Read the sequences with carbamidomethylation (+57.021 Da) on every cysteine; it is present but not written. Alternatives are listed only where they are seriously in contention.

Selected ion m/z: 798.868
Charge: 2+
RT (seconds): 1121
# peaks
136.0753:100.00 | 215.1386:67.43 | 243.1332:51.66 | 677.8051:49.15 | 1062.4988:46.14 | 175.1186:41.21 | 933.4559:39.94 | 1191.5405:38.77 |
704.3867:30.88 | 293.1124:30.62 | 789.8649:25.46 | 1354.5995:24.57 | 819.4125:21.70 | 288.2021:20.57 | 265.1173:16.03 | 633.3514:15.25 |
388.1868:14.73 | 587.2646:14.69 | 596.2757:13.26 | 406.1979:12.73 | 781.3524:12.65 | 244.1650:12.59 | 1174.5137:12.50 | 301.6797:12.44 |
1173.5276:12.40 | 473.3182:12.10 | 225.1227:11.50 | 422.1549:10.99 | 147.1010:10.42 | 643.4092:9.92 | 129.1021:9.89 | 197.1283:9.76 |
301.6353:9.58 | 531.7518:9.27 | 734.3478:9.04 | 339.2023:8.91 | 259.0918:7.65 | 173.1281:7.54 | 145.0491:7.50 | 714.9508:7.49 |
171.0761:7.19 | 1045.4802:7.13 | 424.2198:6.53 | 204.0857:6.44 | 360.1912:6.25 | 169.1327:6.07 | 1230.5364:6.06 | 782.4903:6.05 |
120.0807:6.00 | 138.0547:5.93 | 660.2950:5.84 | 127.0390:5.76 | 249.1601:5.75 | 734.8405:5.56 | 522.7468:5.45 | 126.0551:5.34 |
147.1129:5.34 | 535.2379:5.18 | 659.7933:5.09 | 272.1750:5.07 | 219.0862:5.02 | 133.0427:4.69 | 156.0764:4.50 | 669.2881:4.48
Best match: ELYEENDACGKIR, secure
Modifications: only the fixed ones; Formula: C66H105N19O25S; Share of listed intensity explained: 78%; Bonds covered: 11 of 12; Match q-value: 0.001; From protein: Mucin-2 (Fcgbpl1, E9PVG8); Organism: Mus musculus; Observed mass: 1595.721 Da; Residues whose order the peaks leave open: G10-K11
Fragment assignments: 133.0427 C(cam) immonium | 136.0753 Y immonium | 175.1186 y1 | 215.1386 a2 | 225.1227 b2-18 | 243.1332 b2 | 259.0918 int(EE) | 265.1173 int(YE-28) | 288.2021 y2 | 293.1124 int(YE) | 388.1868 b3-18 | 406.1979 b3 | 422.1549 int(YEE) | 473.3182 y4 | 522.7468 y9-18^2+ | 531.7518 y9^2+ | 535.2379 b4 | 587.2646 y10-18^2+ | 596.2757 y10^2+ | 633.3514 y5 | 669.2881 y11-17^2+ | 677.8051 y11^2+ | 704.3867 y6 | 734.3478 y12^2+ | 789.8649 p-18^2+ | 819.4125 y7 | 933.4559 y8 | 1045.4802 y9-17 | 1062.4988 y9 | 1173.5276 y10-18 | 1174.5137 y10-17 | 1191.5405 y10 | 1354.5995 y11

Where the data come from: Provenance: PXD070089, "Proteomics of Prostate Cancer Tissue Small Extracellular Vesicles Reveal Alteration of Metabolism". The analysed material came from Mus musculus. Conditions of this sample: material: prostate tissue small extracellular vesicles; extract: ultracentrifugation with iodixanol density cushion. Digestion protease: trypsin. The mass spectrometer used was Q Exactive HF, with HCD as the fragmentation method.